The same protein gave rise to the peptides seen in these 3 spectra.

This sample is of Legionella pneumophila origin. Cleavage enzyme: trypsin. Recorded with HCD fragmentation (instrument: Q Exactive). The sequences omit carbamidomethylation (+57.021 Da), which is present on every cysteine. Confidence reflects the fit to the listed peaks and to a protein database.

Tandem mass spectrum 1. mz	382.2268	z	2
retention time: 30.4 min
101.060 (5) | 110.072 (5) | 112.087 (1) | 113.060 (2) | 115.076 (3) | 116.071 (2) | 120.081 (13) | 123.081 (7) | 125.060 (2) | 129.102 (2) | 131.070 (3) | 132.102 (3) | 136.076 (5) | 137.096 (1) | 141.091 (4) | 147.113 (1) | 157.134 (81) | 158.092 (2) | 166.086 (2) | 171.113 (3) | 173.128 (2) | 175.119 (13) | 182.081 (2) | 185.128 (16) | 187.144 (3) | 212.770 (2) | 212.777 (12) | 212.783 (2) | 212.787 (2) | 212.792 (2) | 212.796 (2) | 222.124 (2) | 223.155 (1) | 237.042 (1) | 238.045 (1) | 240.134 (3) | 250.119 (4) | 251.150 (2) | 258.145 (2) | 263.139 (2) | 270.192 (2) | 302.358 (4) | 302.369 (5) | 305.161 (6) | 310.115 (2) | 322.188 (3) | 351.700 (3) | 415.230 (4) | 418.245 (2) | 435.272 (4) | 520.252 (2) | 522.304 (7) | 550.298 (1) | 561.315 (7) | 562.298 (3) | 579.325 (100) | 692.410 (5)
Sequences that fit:
#1 ALGSLFR	confident, 99%
Fragment ions:
112.087  R-NH3 immonium
120.081  F immonium
157.134  a2
158.092  y1-NH3
171.113  internal LG
175.119  y1
185.128  b2
240.134  internal LGS-H2O
258.145  internal LGS
305.161  y2-NH3
322.188  y2
418.245  y3-NH3
435.272  y3
522.304  y4
561.315  y5-H2O
562.298  y5-NH3
579.325  y5
692.410  y6

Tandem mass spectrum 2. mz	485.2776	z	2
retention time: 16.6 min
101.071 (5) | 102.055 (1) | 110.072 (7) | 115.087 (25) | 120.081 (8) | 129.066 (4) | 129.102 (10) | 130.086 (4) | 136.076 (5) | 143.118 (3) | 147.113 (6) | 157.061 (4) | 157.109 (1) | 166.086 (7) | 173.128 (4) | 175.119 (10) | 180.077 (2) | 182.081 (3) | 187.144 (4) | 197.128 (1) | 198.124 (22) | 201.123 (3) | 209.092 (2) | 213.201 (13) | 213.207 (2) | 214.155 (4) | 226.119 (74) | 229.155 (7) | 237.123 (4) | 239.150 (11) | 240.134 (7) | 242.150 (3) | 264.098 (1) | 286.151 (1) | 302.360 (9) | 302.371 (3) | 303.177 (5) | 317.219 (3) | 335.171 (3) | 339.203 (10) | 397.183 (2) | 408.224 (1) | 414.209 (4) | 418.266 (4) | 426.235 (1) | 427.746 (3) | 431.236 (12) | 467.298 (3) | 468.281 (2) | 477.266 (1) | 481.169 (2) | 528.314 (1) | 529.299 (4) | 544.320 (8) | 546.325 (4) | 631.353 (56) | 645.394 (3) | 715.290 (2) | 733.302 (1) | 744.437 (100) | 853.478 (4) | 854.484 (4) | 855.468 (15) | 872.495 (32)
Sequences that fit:
#1 PQLSIQQR	confident, 99%
Fragment ions:
101.071  Q immonium
157.109  y1-H2O
173.128  internal LS-CO
175.119  y1
198.124  a2
201.123  internal LS
209.092  b2-NH3
214.155  internal QL-CO
226.119  b2
242.150  internal QL
286.151  y2-NH3
303.177  y2
339.203  b3
408.224  b4-H2O
414.209  y3-NH3
426.235  b4
427.746  y7-H2O++
431.236  y3
544.320  y4
631.353  y5
744.437  y6
854.484  y7-H2O
855.468  y7-NH3
872.495  y7

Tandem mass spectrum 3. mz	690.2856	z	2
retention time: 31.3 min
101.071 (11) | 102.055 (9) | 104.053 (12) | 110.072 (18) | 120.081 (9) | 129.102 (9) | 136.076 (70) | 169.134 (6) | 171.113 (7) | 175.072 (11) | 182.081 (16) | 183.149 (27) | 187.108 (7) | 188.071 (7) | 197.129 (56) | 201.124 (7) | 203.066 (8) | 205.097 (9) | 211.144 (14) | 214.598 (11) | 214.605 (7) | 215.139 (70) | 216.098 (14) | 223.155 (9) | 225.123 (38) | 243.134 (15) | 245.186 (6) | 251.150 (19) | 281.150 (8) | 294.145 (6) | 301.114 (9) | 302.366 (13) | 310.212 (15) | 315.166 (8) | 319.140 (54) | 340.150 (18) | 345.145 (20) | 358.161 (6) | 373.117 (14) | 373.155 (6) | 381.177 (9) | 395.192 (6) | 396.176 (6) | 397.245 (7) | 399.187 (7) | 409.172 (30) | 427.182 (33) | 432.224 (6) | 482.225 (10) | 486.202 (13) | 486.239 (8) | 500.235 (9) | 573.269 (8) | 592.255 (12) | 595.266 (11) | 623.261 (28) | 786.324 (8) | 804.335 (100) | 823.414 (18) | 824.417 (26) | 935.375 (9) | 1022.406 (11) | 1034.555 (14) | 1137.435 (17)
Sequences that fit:
#1 ELDSMPDCIHY	confident, 99%
Fragment ions:
102.055  a1
104.053  M immonium
110.072  H immonium
136.076  Y immonium
175.072  internal DS-CO
182.081  y1
203.066  internal DS
215.139  a2
223.155  internal IH-CO
225.123  b2-H2O
243.134  b2
251.150  internal IH
319.140  y2
340.150  b3-H2O
358.161  b3
373.117  internal PDC
427.182  b4-H2O
432.224  y3
486.202  internal PDCI
592.255  y4
623.261  internal PDCIH
786.324  y6-H2O
804.335  y6
935.375  y7
1022.406  y8
1137.435  y9

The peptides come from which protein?
Lipopolysaccharide assembly protein B (lapB, A0AAN5PF31).

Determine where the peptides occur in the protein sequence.
ALGSLFR (74-80), PQLSIQQR (99-106), ELDSMPDCIHY (262-272).

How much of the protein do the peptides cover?
7%, that is 26 of 389 residues.